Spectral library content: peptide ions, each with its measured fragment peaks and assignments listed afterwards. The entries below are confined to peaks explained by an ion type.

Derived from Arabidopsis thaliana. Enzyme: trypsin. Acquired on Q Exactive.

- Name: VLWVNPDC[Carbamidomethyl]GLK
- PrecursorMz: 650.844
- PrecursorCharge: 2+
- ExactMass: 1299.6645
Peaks
129.103/0.318(y1-H2O) 130.087/0.169(y1-NH3) 147.114/0.215(y1) 159.093/1.000(immonium W) 185.165/0.325(a2)
212.104/0.065(internal NP) 213.088/0.055(internal PD) 213.161/0.200(b2) 258.162/0.260(internal WV-CO) 286.157/0.052(internal WV)
300.171/0.152(internal LW) 311.175/0.044(internal VNP) 399.242/0.072(b3) 477.254/0.277(y4) 689.333/0.734(y6)
803.379/0.627(y7) 902.448/0.471(y8) 1088.529/0.267(y9)
//
Reliability: secure

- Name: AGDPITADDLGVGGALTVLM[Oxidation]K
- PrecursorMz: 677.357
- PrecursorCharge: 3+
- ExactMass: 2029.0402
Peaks
129.066/0.140(b2) 129.103/0.412(y1-H2O) 130.087/0.146(y1-NH3) 147.114/0.182(y1) 157.098/0.130(internal GV)
183.150/0.385(internal PI-CO) 185.166/0.152(internal VL-CO) 186.087/0.202(internal GGA) 197.129/0.095(internal IT-H2O) 201.124/0.176(internal TV)
211.145/0.262(internal PI) 213.161/0.121(internal VL) 215.140/0.099(internal IT) 230.151/0.102(y2-CH4SO) 244.095/0.242(b3)
294.149/0.423(y2) 294.184/0.123(internal PIT-H2O) 312.193/0.121(internal PIT) 341.147/0.139(b4) 343.235/0.105(y3-CH4SO)
403.147/0.094(internal TADD) 407.234/0.477(y3) 426.235/0.094(a5) 442.303/0.105(y4-CH4SO) 454.233/0.305(b5)
498.258/0.105(internal PITAD) 506.304/0.321(y4) 543.354/0.225(y5-CH4SO) 555.281/0.214(b6) 607.352/0.754(y5)
613.284/0.236(internal PITADD) 626.324/0.161(b7) 656.436/0.198(y6-CH4SO) 720.437/0.478(y6) 784.492/0.120(y8-CH4SO)
791.470/0.134(y7) 841.522/0.581(y9-CH4SO) 848.498/0.284(y8) 856.365/0.234(b9) 905.519/1.000(y9)
1008.464/0.266(b11-H2O) 1026.478/0.569(b11) 1061.604/0.126(y11)
//
Reliability: secure